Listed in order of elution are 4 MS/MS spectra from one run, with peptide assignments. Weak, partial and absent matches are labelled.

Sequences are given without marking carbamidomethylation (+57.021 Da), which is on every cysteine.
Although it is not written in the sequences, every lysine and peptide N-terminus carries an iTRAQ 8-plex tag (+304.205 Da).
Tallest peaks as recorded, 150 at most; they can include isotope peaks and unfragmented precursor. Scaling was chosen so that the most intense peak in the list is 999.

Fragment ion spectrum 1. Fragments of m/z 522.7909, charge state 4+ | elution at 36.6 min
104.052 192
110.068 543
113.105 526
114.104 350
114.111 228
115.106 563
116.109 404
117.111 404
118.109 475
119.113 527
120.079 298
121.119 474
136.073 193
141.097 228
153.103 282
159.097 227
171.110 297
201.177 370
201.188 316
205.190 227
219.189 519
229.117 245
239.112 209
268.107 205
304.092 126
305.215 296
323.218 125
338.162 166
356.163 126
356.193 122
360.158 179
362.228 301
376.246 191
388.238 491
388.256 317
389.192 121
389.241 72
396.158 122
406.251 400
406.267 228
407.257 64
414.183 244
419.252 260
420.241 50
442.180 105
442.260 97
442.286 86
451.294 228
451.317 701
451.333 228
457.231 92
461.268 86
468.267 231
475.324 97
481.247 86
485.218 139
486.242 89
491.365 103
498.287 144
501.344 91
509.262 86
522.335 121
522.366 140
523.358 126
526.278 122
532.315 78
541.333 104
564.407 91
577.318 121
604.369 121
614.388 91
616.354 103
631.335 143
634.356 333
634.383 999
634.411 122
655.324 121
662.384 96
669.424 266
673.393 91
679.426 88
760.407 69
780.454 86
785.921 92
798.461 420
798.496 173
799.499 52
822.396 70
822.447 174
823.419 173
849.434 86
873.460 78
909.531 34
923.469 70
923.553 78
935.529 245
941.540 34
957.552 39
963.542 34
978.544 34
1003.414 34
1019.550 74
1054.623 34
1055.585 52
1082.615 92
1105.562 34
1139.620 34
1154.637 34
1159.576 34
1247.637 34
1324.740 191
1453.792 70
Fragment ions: {"451.317": "y(1)", "669.424": "y(3)", "798.461": "y(4)", "468.267": "y(5)²⁺", "1082.615": "y(6)", "577.318": "y(7)²⁺", "662.384": "y(9)²⁺", "406.267": "b(1)", "634.383": "b(3)", "822.447": "b(5)", "935.529": "b(6)", "780.454": "y(4)-H2O", "501.344": "b(2)-H2O", "616.354": "b(3)-H2O", "491.365": "a(2)", "414.183": "FHE internal", "485.218": "AFHE internal", "104.052": "Imm-M", "305.215": "tag ion", "113.105": "reporter ion", "114.104": "reporter ion", "114.111": "reporter ion", "115.106": "reporter ion", "116.109": "reporter ion", "117.111": "reporter ion", "118.109": "reporter ion", "119.113": "reporter ion", "121.119": "reporter ion"}
Candidate: TLDMGIAFHEFAK, probability 99%
Modifications: only the fixed ones
Precursor mass error: +0.5 ppm
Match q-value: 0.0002
Taxon: Arachis hypogaea
Precursor neutral mass: 2087.134 Da

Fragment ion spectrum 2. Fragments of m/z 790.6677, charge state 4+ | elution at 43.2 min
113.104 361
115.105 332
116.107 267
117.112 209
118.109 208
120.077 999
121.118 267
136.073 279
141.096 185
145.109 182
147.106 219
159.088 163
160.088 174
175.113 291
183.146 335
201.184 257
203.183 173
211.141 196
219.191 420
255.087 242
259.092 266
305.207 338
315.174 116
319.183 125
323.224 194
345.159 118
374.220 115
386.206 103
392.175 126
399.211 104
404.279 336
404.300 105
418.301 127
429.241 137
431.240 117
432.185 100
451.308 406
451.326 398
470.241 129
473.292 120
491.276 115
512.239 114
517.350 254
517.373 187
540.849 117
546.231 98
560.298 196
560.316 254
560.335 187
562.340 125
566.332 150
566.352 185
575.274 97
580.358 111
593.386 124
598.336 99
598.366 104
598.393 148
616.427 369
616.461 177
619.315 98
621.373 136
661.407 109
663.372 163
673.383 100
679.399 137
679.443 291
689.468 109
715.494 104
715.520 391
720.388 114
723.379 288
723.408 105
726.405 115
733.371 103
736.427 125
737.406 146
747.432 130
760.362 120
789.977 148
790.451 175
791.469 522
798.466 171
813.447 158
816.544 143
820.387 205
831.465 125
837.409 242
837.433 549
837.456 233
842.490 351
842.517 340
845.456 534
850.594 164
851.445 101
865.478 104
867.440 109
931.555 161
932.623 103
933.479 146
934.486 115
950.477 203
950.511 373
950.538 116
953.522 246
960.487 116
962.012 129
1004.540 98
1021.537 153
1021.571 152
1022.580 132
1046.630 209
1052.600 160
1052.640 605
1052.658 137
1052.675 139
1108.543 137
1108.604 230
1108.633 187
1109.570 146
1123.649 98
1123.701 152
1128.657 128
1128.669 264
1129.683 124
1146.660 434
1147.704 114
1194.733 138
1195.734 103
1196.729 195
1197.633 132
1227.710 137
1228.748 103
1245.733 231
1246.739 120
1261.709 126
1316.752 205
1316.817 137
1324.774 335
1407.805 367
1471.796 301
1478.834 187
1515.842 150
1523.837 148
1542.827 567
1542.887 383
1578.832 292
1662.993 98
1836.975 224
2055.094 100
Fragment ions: {"473.292": "y(4)", "560.316": "y(5)", "723.379": "y(6)", "837.433": "y(7)", "950.511": "y(8)", "1021.537": "y(9)", "850.594": "b(2)", "540.849": "b(4)²⁺", "598.366": "b(5)²⁺", "1324.774": "b(6)", "1471.796": "b(7)", "1542.827": "b(8)", "845.456": "b(9)²⁺", "1836.975": "b(10)", "820.387": "y(7)-NH3", "933.479": "y(8)-NH3", "1004.540": "y(9)-NH3", "1407.805": "b(7)-CH4SO", "1478.834": "b(8)-CH4SO", "386.206": "SALN internal", "136.073": "Imm-Y", "113.104": "reporter ion", "115.105": "reporter ion", "116.107": "reporter ion", "117.112": "reporter ion", "118.109": "reporter ion", "121.118": "reporter ion", "934.486": "y(8)-NH3 isotope"}
Candidate: KLTEDEM(ox)AFFSQSALNYSNLAR, probability 98%
Modifications: oxidation on M7
Precursor mass error: +7.9 ppm
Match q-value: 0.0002
Taxon: Arachis hypogaea
Precursor neutral mass: 3158.642 Da

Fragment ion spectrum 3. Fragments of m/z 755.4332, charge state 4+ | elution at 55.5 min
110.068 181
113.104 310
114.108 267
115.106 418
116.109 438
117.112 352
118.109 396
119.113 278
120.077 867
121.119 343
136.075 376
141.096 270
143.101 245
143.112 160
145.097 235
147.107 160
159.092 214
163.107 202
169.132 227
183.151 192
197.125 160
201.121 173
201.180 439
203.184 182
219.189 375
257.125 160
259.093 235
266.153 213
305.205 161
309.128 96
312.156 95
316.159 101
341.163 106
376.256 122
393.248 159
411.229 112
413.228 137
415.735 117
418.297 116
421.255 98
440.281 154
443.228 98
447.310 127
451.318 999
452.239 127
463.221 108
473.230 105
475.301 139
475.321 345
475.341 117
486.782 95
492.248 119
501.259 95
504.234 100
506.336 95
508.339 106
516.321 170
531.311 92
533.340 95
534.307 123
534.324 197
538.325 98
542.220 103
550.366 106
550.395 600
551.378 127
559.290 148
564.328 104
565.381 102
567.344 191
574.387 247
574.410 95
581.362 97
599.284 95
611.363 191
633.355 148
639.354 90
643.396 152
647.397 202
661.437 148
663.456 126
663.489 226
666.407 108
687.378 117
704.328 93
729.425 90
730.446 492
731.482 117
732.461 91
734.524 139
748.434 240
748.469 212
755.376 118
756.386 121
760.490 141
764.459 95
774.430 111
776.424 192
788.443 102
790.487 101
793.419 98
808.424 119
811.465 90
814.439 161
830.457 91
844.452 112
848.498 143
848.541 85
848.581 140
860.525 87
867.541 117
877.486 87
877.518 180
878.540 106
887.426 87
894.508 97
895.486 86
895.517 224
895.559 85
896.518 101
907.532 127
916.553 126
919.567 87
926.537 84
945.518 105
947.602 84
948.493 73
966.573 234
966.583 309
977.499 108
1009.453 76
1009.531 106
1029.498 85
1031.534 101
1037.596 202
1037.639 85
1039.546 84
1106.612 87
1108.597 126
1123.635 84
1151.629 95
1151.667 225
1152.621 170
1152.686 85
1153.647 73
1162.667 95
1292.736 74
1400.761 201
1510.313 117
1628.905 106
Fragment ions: {"451.318": "y(1)", "550.395": "y(2)", "734.524": "y(4)", "848.541": "y(5)", "475.321": "b(2)", "574.387": "b(3)", "895.517": "b(6)", "966.573": "b(7)", "1037.596": "b(8)", "1151.629": "b(9)", "1292.736": "y(9)-NH3", "877.486": "y(13)-NH3²⁺", "643.396": "b(4)-H2O", "730.446": "b(5)-H2O", "877.518": "b(6)-H2O", "257.125": "AAN internal", "559.290": "PVSFQ internal", "113.104": "reporter ion", "114.108": "reporter ion", "115.106": "reporter ion", "116.109": "reporter ion", "117.112": "reporter ion", "118.109": "reporter ion", "119.113": "reporter ion", "121.119": "reporter ion", "896.518": "b(6) isotope"}
Candidate: GLVSSFAANPVSFQQSFVNAIVK, probability 90%
Modifications: only the fixed ones
Precursor mass error: +7.9 ppm
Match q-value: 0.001
Taxon: Arachis hypogaea
Precursor neutral mass: 3017.704 Da

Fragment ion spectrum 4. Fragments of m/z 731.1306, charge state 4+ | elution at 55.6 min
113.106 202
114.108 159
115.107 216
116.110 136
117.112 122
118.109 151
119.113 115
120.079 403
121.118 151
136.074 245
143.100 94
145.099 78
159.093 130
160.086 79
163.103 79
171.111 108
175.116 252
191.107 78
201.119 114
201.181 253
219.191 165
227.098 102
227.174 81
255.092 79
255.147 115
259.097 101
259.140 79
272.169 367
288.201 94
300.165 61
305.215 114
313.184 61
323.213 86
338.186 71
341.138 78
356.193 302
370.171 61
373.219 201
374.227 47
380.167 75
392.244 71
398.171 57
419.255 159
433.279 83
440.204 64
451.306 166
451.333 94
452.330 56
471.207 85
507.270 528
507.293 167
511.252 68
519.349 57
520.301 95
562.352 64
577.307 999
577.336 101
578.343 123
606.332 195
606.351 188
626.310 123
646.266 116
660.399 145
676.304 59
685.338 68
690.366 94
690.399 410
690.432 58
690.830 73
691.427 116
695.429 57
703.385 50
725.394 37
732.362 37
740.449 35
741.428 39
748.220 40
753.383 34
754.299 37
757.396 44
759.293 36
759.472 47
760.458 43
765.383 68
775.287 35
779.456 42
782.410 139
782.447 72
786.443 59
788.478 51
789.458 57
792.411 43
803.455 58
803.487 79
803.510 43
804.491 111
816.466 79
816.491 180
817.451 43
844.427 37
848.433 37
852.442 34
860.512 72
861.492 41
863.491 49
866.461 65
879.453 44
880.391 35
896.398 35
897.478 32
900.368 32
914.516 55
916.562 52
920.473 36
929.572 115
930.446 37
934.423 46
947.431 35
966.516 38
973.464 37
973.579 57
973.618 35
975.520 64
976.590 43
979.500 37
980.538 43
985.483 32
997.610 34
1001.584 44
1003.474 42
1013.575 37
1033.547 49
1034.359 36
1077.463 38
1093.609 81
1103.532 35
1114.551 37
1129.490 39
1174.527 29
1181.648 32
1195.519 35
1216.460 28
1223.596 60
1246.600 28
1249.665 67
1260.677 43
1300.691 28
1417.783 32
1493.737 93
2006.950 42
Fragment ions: {"175.116": "y(1)", "392.244": "b(1)", "507.270": "b(2)", "606.332": "b(3)", "703.385": "b(4)", "816.466": "b(5)", "929.572": "b(6)", "979.500": "y(8)-NH3", "578.343": "a(3)", "788.478": "a(5)", "113.106": "reporter ion", "114.108": "reporter ion", "115.107": "reporter ion", "116.110": "reporter ion", "117.112": "reporter ion", "118.109": "reporter ion", "119.113": "reporter ion", "121.118": "reporter ion"}
Candidate: SDVPIIEPEMPNGANGLIFGFPM(ox)R, probability 40% or SDVPIIEPEM(ox)PNGANGLIFGFPMR, probability 30% or other, probability 30%
Localization is not certain.
Precursor neutral mass: 2920.493 Da

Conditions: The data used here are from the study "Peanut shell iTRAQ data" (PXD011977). The sample material stems from Arachis hypogaea. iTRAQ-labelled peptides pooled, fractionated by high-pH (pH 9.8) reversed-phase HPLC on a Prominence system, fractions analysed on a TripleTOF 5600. Recorded for this sample: run type: fraction series; material: shell; extract: high-pH reversed-phase peptide fraction; itraq channels: mixed treatment conditions. The sample was digested using trypsin. The measurements were made on TripleTOF 5600.